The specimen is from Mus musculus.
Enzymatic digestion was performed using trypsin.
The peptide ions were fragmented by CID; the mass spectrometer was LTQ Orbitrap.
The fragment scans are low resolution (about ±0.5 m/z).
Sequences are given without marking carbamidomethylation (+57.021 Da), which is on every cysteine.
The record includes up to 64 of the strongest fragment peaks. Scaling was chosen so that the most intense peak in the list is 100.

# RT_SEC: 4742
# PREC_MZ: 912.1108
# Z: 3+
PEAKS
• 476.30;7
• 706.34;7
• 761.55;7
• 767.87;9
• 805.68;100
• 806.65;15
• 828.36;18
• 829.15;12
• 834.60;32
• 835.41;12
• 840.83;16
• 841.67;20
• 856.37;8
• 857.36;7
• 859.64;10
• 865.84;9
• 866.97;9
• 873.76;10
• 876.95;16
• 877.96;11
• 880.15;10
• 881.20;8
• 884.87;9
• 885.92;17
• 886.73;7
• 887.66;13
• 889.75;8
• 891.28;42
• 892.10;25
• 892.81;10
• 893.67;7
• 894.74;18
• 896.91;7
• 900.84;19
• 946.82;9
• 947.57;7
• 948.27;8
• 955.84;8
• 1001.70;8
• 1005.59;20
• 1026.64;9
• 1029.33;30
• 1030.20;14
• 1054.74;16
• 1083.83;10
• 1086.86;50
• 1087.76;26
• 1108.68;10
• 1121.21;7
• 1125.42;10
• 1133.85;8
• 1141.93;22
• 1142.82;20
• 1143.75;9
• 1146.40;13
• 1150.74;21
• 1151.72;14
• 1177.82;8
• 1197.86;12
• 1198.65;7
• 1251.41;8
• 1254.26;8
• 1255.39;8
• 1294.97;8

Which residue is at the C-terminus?
The residue is lysine (K).

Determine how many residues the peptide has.
A total of 24 residues.

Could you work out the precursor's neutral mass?
2733.311 Da, i.e. (m/z − 1.00728) × 3.

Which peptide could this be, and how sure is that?
FSSLQDM(ox)QTAPSLAHVLWDDLSEK
Reliability: strong, 90%

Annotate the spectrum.
476.30 -> y4 | 706.34 -> y6 | 805.68 -> y14++ | 865.84 -> b16++ | 891.28 -> y16++ | 955.84 -> y17++ | 1005.59 -> y8 | 1029.33 -> y18++ | 1086.86 -> y19++ | 1121.21 -> b20-H2O++ | 1125.42 -> b10 | 1150.74 -> y20++ | 1177.82 -> b21-H2O++

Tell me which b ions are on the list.
b10 and b16.

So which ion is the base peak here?
At m/z 805.68: y14++, corresponding to the last 14 residues (PSLAHVLWDDLSEK), charge 2+.

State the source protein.
Serine/threonine-protein kinase 32C (Stk32c, Q8QZV4), residues 342 to 365.